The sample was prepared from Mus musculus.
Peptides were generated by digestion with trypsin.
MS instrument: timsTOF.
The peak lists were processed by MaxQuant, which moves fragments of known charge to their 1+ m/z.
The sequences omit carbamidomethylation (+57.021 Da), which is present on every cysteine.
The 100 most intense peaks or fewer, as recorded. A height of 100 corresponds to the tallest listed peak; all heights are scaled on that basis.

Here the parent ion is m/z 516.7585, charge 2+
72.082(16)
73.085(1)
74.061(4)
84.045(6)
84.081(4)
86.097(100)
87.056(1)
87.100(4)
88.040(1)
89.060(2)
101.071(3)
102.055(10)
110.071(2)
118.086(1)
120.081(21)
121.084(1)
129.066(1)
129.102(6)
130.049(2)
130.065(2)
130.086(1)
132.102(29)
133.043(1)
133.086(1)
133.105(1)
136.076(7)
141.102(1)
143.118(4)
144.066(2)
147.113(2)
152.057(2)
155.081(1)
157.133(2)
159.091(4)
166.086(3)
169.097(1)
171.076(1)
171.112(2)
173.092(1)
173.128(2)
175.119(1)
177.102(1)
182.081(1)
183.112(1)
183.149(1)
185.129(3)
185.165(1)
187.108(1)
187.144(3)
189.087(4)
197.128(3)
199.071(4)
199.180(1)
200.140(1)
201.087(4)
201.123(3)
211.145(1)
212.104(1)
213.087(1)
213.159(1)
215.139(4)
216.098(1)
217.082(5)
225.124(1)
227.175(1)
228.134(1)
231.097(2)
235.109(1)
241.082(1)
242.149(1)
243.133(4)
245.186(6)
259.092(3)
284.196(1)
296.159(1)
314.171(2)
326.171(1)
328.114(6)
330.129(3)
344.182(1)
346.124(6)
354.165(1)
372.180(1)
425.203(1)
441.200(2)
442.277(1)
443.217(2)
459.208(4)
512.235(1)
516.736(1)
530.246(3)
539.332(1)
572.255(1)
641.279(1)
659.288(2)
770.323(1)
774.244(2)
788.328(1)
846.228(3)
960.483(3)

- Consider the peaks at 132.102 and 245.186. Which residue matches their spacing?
  Difference 113.084, in line with leucine or isoleucine (L/I) (residue mass 113.084).

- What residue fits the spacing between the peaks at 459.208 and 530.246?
  A residue mass of 71.037, that of alanine (A), matches the observed gap of 71.038.

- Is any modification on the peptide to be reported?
  None.

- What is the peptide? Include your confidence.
  DTELAEELL
Probability correct: 99%

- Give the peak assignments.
  86.097	immonium L/I
132.102	y1
102.055	immonium E
84.045	immonium E-18
346.124	b3
245.186	y2
328.114	b3-18
217.082	b2
459.208	b4
201.087	internal AE
87.100	immonium L/I 13C
215.139	internal EL-28
199.071	b2-18
74.061	immonium T
243.133	internal EL
189.087	a2
330.129	internal AEE
530.246	b5
185.129	internal LA
259.092	internal EE
443.217	internal ELAE
157.133	internal LA-28
314.171	internal ELA
231.097	internal TE
659.288	b6
441.200	b4-18
641.279	b6-18
88.040	a1
173.092	internal AE-28
241.082	internal EE-18
344.182	internal TEL
213.087	internal TE-18
512.235	b5-18
225.124	internal EL-18
788.328	b7
326.171	internal TEL-18
133.105	y1 13C
770.323	b7-18
296.159	internal ELA-18
227.175	y2-18

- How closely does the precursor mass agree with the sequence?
  Using the theoretical m/z of 516.7584, one obtains an error of +0.2 ppm.

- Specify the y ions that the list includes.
  y1 and y2.

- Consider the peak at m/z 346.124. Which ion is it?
  You are looking at b3 at m/z 346.124, which corresponds to the first 3 residues (DTE), charge 1+.